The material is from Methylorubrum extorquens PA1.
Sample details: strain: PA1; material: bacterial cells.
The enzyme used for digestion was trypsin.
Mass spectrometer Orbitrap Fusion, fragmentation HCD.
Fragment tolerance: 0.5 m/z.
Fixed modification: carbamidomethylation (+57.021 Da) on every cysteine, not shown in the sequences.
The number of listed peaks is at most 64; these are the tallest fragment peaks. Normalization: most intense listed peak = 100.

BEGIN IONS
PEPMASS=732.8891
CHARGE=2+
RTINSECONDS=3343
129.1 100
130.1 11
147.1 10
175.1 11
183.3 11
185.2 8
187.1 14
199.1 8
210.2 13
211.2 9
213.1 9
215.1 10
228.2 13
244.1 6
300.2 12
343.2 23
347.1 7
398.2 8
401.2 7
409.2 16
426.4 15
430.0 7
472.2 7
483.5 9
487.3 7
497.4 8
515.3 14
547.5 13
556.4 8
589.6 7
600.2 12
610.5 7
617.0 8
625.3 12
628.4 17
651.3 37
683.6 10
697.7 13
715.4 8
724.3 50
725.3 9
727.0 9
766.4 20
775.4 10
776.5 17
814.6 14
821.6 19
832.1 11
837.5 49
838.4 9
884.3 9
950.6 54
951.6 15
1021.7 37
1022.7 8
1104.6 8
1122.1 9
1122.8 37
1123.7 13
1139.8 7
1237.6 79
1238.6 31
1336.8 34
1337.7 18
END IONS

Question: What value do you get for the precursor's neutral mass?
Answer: 1463.764 Da, the result of (m/z minus 1.00728) times 2.

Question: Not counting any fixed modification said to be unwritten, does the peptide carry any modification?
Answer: Negative.

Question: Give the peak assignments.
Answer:
y1: 175.1
b2-H2O: 210.2
b2: 228.2
y2-H2O: 244.1
b3: 343.2
y3: 409.2
b4-H2O: 426.4
a5: 487.3
b5-H2O: 497.4
b5: 515.3
b6: 628.4
y5: 651.3
p-H2O^2: 724.3
y6: 766.4
b8: 814.6
y7: 837.5
y7 13C: 838.4
y8: 950.6
y8 13C: 951.6
y9: 1021.7
y9 13C: 1022.7
y10-H2O: 1104.6
y10: 1122.8
y10 13C: 1123.7
y11: 1237.6
y11 13C: 1238.6
y12: 1336.8
y12 13C: 1337.7

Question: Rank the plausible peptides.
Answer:
1) KVDTALADLEFSR (0.99)

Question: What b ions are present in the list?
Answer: b2, b3, b5, b6 and b8.

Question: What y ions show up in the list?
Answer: y1, y3, y5, y6, y7, y8, y9, y10, y11 and y12.